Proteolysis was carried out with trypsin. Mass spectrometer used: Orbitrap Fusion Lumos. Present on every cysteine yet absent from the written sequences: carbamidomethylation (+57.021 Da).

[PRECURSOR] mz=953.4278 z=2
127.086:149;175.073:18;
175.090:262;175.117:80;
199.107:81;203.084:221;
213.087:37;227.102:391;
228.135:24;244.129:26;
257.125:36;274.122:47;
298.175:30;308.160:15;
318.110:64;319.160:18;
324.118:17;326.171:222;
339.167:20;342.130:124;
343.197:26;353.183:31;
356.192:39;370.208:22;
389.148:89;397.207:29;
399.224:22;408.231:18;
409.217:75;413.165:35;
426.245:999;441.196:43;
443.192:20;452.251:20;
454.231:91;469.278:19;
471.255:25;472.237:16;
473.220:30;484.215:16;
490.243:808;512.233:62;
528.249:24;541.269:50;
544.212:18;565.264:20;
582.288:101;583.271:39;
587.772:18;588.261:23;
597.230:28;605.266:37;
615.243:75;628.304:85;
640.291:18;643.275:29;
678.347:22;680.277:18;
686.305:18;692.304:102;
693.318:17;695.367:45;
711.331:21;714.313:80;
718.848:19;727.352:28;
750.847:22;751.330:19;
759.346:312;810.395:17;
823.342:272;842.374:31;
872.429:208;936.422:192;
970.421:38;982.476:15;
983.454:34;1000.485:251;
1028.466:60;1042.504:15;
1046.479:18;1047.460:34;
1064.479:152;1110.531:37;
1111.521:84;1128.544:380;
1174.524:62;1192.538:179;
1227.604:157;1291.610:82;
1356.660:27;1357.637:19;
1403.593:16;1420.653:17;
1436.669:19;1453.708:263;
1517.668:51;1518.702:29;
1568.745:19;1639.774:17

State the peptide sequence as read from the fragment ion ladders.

The precursor has m/z 953.4278 and charge 2+, which gives a neutral mass of 1904.841 Da.

Reading from the C-terminal end, the y series starts at water plus a proton (19.018):
y1 175.117: +156.099 = R
y? 490.243: +315.126 = tentatively E + W, order unknown
y? 605.266: +115.023 = D
y? 692.304: +87.038 = S
y? 823.342: +131.038 = M
y? 936.422: +113.080 = L/I
y? 1064.479: +128.057 = Q
y? 1192.538: +128.059 = Q
y? 1291.610: +99.072 = V
y? 1420.653: +129.043 = E
Remainder from the last y ion to MH+: 485.20 = residues not identified by this step

In the b series, reading runs from the N-terminus and begins at a proton (1.007):
b2 203.084: +202.077 = tentatively A + M, or D + S, or T + T, order unknown
b3 274.122: +71.038 = A
b4 389.148: +115.026 = D
b6 615.243: +226.095 = tentatively E + P, order unknown
b7 714.313: +99.070 = V
b8 842.374: +128.061 = Q
b9 970.421: +128.047 = Q

From b 389.148, y 1420.653 and the neutral mass: 97.05 = P

Sequence with mass gaps: [202.077 Da]ADPEVQQLMSD[315.126 Da]R. L is written for L/I.

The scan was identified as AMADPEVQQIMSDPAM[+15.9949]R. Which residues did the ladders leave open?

The gap of 202.077 is AM, calculated 202.078.
The gap of 315.126 is PAM[+15.9949], calculated 315.125.
Its calculated mass is 1904.843 Da, and the precursor gives 1904.841.

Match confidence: 99%
What each peak is:
y4-CH4SO 426.245
y4 490.243
y10-CH4SO 1128.544
y13 2+ 759.346
y7 823.342
y13-CH4SO 1453.708
a2 175.090
y9-CH4SO 1000.485
internal-PEV 326.171
b2 203.084
y8-CH4SO 872.429
y8 936.422
y10 1192.538
y9 1064.479
internal-DPE 342.130
y6 692.304
internal-PEVQQ 582.288
internal-PEVQ 454.231
b4 389.148
y6-CH4SO 628.304
y11 1291.610
b7 714.313
y1 175.117
b6 615.243
internal-MAD 318.110
y10-H2O 1174.524
y5-CH4SO 541.269
b3 274.122
internal-PEVQQI 695.367
internal-DPEV 441.196
internal-VQQ 356.192
b9 970.421
y5 605.266
internal-ADPE 413.165
y9-NH3 1047.460
b8 842.374
y4-NH3 473.220
b6-H2O 597.230
y13-CH4SO 2+ 727.352
y12-CH4SO 1356.660
y10-NH3 2+ 588.261
internal-QQI 370.208
y13-NH3 2+ 750.847
internal-VQQI 469.278
y9-H2O 1046.479
y10-H2O 2+ 587.772
y15-CH4SO 1639.774
y12 1420.653
internal-DPE-H2O 324.118
internal-PEV-H2O 308.160